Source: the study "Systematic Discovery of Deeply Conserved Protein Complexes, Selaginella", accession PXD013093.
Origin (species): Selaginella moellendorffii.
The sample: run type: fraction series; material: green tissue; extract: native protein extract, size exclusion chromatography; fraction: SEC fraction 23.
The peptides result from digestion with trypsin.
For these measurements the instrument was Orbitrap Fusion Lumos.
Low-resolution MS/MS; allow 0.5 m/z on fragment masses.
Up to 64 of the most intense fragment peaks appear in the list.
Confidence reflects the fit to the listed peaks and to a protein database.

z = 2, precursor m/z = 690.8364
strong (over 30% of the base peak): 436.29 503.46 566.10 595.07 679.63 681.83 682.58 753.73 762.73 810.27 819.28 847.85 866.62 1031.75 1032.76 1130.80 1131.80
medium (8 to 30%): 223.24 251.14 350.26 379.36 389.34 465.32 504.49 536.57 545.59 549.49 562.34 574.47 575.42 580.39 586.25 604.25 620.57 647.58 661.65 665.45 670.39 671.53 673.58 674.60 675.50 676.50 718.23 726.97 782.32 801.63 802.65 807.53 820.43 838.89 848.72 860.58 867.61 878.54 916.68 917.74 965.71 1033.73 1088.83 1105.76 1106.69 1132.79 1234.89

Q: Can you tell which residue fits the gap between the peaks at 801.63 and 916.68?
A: The observed gap, 115.05, agrees with the residue mass of aspartate (D), 115.03.

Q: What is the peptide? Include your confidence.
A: SYVDDINANIEK, 99%

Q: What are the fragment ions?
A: y3 (389.34); y4 (503.46); y5 (574.47); y7 (801.63); y8 (916.68); y9 (1031.75); y10 (1130.80); y10++ (566.10); y11++ (647.58); b2 (251.14); b3 (350.26); b4 (465.32); b5 (580.39); b7 (807.53); b8 (878.54); b10 (1105.76); y6-NH3 (671.53); b5-H2O (562.34); b6-H2O (675.50); b8-H2O (860.58); a2 (223.24); a6 (665.45); precursor-H2O++ (681.83); y4 13C (504.49); y5 13C (575.42); b6-H2O 13C (676.50); y7 13C (802.65); y8 13C (917.74); y9 13C (1032.76); b10 13C (1106.69); y10 13C (1131.80)

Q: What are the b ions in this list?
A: b2, b3, b4, b5, b7, b8 and b10.